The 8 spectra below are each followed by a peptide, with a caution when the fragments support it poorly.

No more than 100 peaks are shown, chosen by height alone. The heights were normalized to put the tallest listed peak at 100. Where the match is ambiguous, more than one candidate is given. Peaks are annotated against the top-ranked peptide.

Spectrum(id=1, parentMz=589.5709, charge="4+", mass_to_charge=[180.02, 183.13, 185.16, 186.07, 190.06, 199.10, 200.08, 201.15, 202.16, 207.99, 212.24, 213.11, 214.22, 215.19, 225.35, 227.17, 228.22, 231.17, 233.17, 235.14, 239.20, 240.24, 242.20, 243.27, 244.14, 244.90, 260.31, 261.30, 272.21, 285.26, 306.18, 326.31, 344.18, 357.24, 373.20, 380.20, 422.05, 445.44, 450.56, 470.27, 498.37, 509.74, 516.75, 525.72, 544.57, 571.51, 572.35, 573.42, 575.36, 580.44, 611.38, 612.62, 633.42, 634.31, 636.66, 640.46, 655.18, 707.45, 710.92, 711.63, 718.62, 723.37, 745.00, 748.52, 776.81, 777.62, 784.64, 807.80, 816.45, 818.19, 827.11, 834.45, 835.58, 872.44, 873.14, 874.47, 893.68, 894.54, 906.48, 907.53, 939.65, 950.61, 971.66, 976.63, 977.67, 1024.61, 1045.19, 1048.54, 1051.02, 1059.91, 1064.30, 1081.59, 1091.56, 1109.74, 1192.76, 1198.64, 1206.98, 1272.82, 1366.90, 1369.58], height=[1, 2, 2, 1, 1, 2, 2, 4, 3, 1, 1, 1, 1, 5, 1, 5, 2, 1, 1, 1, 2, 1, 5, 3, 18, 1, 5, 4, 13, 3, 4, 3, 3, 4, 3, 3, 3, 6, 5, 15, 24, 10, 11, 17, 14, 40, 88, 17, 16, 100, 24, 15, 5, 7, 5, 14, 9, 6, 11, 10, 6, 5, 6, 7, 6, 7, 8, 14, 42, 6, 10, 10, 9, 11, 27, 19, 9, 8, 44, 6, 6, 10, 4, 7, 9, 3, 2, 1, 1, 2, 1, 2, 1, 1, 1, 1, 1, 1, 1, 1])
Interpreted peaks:
326.31  y3
498.37  y5
571.51  b10^2
611.38  y6
707.45  y7-17
807.80  b15-18^2
816.45  b15^2
872.44  y17^2
Putative IDs:
1. K[+8.0142]LK[+8.0142]PEDTIVTFDNGGIIGDGNK[+8.0142] (75%)

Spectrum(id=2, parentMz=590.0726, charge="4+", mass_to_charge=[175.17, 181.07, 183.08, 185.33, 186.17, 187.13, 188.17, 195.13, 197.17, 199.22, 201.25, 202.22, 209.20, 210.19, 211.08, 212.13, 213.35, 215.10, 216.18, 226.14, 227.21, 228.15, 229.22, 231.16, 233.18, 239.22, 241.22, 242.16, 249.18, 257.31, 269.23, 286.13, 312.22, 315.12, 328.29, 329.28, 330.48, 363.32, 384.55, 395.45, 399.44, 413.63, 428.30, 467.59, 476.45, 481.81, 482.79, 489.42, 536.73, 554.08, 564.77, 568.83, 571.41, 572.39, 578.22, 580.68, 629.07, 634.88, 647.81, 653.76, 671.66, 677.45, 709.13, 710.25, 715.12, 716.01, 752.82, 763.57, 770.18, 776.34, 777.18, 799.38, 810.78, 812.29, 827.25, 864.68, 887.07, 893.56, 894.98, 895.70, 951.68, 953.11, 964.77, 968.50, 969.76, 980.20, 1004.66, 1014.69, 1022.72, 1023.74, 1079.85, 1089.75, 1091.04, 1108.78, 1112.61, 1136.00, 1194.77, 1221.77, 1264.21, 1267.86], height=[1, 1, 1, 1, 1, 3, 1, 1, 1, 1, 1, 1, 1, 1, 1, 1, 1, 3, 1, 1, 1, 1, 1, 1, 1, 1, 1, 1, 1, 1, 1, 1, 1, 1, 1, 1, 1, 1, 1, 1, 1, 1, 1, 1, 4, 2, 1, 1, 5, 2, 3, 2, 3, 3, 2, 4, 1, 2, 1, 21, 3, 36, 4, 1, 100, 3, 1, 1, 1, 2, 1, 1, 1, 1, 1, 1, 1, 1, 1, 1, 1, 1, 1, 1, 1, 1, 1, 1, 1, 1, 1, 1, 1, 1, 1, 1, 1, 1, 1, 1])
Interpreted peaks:
187.13  a2
215.10  b2
634.88  y15^3
653.76  y16^3
677.45  y5
715.12  y18^3
Putative IDs:
1. TLLAGLQQNHTLDFQEQVR[+10.0083]K[+8.0142] (85%)
Formula: C90[13C]12H167N25[15N]6O32
Monoisotopic mass: 2356.2618 Da
Share of listed intensity explained: 70%

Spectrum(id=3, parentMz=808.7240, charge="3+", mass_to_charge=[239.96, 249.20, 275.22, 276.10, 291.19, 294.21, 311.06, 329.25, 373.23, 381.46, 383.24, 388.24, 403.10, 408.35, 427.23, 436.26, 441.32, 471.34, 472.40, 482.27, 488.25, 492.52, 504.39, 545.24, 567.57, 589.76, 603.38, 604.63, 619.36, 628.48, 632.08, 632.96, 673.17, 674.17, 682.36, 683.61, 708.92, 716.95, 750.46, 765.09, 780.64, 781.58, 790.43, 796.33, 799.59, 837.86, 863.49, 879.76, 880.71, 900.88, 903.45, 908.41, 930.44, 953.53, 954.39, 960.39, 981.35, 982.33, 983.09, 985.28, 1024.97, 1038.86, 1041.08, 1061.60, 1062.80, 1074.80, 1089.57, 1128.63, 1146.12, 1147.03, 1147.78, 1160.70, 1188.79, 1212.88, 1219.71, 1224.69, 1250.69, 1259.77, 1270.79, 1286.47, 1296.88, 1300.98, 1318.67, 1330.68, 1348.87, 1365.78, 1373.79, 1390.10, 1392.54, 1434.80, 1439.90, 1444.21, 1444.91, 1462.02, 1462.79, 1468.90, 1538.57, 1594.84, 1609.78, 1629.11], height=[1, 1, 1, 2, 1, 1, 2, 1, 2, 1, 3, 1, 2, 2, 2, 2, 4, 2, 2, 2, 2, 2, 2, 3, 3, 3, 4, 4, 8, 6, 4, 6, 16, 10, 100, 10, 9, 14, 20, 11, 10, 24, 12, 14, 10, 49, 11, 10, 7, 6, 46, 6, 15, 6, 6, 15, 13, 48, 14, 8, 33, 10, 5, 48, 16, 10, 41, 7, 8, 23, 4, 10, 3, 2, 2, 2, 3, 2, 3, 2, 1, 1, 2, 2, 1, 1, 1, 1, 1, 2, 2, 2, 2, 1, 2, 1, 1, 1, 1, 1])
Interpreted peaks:
427.23  b8^2
619.36  y5
632.96  b11^2
682.36  b12^2
750.46  y6
781.58  b14^2
796.33  b7
837.86  b15^2
863.49  y7
903.45  b16^2
953.53  a9
960.39  b17^2
981.35  b9
1024.97  b18^2
1061.60  y9
1062.80  y9 isotope
1089.57  b19^2
1128.63  b10
1147.03  b20^2 or y20-18^2
1160.70  y10
Putative IDs:
1. NAK[+8.0142]ETEDGQFK[+8.0142]VPTIMNEEDL (99%)
Formula: C90[13C]12H162N22[15N]4O39S
Monoisotopic mass: 2423.1497 Da
Share of listed intensity explained: 57%

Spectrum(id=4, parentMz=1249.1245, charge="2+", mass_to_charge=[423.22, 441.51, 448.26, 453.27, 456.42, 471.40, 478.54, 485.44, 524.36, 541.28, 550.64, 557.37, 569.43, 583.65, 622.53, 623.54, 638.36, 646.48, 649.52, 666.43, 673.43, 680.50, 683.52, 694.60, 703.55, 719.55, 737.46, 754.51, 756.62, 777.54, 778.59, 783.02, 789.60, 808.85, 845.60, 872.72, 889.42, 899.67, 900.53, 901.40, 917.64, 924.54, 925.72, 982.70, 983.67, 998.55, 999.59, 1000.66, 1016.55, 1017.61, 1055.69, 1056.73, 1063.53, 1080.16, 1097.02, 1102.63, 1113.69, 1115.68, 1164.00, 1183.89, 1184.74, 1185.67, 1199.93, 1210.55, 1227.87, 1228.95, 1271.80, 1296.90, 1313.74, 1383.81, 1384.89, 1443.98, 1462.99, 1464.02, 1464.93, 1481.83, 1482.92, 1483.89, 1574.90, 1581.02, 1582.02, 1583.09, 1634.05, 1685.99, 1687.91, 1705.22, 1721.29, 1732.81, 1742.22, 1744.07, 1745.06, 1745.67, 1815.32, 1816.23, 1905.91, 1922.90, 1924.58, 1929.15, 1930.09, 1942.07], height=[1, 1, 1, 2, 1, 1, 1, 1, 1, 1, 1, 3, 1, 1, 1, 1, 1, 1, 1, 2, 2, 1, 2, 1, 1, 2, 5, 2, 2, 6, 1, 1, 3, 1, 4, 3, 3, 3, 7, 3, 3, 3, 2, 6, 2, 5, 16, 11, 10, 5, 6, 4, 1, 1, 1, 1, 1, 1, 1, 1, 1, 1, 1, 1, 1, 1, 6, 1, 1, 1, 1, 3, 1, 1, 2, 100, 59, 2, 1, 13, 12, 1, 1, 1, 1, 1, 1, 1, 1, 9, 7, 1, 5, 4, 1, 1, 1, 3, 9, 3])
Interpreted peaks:
557.37  y5
737.46  b8-17
754.51  b8
777.54  y7
778.59  y7 isotope
872.72  y15^2
899.67  b9-18
900.53  b9-17
901.40  b9-17 isotope
917.64  b9
924.54  y8
998.55  b10-18
999.59  b10-17
1000.66  b10-17 isotope
1016.55  b10
1017.61  b10 isotope
1055.69  y9
1056.73  y9 isotope
1271.80  y11
1464.93  y13-17
1481.83  y13
1482.92  y13 isotope
1581.02  y14
1582.02  y14 isotope
1744.07  y15
1745.06  y15 isotope
1929.15  y17
Putative IDs:
1. GNAQVVNAYVPLSEMFGYATSLR[+10.0083] (99%)
Formula: C105[13C]6H171N25[15N]4O34S
Monoisotopic mass: 2496.2347 Da
Share of listed intensity explained: 73%

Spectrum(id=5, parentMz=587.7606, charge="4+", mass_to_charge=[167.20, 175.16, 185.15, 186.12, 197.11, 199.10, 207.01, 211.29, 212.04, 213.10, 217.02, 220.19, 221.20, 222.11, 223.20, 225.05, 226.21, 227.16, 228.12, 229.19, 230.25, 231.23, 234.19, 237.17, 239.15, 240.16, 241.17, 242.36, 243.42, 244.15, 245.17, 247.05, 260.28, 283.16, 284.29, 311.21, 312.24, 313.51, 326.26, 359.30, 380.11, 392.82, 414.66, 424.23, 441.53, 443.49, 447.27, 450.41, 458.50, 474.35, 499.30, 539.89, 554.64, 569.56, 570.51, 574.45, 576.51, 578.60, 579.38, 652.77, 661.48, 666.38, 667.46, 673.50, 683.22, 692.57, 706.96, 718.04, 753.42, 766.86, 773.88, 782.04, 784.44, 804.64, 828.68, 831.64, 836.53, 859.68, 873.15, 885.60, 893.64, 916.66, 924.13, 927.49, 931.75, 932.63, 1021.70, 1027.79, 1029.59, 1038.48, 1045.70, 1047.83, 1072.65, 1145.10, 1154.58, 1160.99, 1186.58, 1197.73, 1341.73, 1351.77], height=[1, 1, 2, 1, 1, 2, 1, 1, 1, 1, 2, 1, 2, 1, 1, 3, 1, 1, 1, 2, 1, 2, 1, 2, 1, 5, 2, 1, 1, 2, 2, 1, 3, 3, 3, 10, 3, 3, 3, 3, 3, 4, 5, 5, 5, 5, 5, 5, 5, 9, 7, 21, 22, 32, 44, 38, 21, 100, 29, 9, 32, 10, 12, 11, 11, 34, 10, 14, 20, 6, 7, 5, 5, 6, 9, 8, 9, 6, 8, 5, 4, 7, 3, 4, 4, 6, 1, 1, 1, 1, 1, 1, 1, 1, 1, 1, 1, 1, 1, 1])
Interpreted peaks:
225.05  b2
284.29  y2
499.30  y4
554.64  b14^3
574.45  b5
692.57  b12^2
773.88  b13^2
784.44  y7-18
831.64  b14^2
Putative IDs:
1. SHGYEHHGFTTEYDTSSQVR[+10.0083] (99%)
Formula: C94[13C]6H140N26[15N]4O36
Monoisotopic mass: 2347.0129 Da
Share of listed intensity explained: 17%

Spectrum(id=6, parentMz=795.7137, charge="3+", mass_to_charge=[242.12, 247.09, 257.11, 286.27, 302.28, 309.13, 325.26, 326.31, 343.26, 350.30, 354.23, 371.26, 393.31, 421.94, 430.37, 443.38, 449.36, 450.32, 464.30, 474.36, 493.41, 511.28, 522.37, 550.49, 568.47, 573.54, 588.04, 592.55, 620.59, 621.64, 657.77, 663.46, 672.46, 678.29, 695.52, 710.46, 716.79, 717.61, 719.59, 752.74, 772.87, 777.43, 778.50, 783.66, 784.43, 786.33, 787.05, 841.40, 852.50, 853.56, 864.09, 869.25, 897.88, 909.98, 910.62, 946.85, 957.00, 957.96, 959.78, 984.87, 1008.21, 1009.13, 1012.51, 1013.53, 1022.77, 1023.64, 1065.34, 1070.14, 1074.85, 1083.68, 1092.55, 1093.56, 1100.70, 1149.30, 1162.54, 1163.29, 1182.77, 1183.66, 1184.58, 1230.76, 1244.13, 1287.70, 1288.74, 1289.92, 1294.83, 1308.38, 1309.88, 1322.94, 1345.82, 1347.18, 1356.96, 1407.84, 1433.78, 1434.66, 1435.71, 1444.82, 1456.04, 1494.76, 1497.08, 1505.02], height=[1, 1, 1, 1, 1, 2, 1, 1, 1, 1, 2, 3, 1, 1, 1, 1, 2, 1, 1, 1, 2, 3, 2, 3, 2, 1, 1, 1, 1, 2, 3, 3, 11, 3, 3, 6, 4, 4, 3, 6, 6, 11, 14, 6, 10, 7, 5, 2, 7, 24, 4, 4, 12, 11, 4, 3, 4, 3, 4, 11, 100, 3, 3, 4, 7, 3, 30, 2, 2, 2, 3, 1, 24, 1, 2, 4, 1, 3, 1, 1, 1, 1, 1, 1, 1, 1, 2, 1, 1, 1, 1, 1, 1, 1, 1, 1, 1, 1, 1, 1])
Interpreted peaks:
371.26  b4
663.46  b7-17
672.46  y18^3
853.56  y15^2
909.98  y16^2
959.78  y17^2
1008.21  y18^2
1065.34  y19^2
1100.70  y20^2
Putative IDs:
1. ANANPVITTGHPDFSEDMLYGK[+8.0142] (90%)
Formula: C98[13C]6H157N25[15N]2O35S
Monoisotopic mass: 2384.1198 Da
Share of listed intensity explained: 47%

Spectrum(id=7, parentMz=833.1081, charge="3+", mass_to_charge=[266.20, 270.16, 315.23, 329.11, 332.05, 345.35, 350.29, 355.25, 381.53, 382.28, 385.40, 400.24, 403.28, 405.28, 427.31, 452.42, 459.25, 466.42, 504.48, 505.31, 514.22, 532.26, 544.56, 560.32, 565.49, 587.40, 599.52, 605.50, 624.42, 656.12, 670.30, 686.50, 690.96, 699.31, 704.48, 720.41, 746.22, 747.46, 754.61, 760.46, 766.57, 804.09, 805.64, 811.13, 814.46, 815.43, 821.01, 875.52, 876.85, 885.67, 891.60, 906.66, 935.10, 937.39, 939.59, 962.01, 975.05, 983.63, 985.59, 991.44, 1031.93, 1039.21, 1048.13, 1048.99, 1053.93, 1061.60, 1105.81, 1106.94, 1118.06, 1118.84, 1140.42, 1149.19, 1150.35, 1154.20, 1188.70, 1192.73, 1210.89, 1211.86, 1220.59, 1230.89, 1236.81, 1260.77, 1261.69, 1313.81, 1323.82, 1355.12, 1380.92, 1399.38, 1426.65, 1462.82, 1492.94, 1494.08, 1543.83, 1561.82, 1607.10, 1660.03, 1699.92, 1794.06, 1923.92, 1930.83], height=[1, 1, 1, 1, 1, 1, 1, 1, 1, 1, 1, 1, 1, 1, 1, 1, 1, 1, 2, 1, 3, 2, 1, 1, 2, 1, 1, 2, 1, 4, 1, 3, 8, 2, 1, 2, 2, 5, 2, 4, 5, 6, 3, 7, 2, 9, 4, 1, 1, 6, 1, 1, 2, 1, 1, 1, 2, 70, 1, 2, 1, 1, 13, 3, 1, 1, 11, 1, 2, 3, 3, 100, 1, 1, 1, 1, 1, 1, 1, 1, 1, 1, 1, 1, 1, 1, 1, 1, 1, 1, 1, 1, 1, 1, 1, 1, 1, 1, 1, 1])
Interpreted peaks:
514.22  b5-18
656.12  y19^3
690.96  y14^2
699.31  y20^3
766.57  y22^3
804.09  y16^2
805.64  y7
885.67  y17^2
935.10  y18^2
983.63  y19^2
1048.13  y20^2
1105.81  y21^2
1140.42  y22-18^2
1149.19  y22^2
Putative IDs:
1. SLSDEPVYILGSSSGSIVAMHVLK[+8.0142] (90%)
Formula: C104[13C]6H181N25[15N]2O36S
Monoisotopic mass: 2496.3025 Da
Share of listed intensity explained: 69%

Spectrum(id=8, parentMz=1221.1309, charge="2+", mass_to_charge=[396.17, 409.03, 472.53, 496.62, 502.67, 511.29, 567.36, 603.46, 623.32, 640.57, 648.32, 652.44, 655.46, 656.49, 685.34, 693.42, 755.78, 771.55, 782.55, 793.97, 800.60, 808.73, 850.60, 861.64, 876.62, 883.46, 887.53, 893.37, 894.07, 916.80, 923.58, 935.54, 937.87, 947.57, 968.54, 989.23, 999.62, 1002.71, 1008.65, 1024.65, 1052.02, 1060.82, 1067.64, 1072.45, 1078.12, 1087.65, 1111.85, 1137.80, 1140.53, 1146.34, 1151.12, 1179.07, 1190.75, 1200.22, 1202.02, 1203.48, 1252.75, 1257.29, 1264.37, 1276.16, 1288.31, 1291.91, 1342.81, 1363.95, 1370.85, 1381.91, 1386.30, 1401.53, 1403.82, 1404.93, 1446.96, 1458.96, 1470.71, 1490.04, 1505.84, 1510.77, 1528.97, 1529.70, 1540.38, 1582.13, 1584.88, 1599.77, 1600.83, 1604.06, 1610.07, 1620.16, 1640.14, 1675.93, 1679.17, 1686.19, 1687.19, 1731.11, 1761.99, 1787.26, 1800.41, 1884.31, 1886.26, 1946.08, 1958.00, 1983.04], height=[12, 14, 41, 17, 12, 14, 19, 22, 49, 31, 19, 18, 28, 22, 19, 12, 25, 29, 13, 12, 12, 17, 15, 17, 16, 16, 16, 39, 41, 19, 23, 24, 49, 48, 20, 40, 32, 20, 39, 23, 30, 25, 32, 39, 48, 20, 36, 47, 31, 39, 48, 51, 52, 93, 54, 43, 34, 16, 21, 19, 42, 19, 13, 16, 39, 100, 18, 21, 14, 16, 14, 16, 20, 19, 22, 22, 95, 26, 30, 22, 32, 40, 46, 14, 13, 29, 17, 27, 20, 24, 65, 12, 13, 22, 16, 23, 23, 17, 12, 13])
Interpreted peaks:
496.62  y4
755.78  b7
800.60  y14^2
808.73  y7
937.87  y8
1060.82  b10
1137.80  y10
1252.75  y11
1381.91  y12
1528.97  y13
1599.77  y14
1600.83  y14 isotope
1687.19  y15
1761.99  b16
1946.08  b18
Putative IDs:
1. IAVNDELSAFEDSIEQAIELVK[+8.0142] (99%)
Formula: C101[13C]6H173N23[15N]2O39
Monoisotopic mass: 2440.2464 Da
Share of listed intensity explained: 22%

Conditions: Source organism: Staphylococcus aureus subsp. aureus str. Newman. Digestion enzyme: trypsin. The fragment scans are low resolution (about ±0.5 m/z).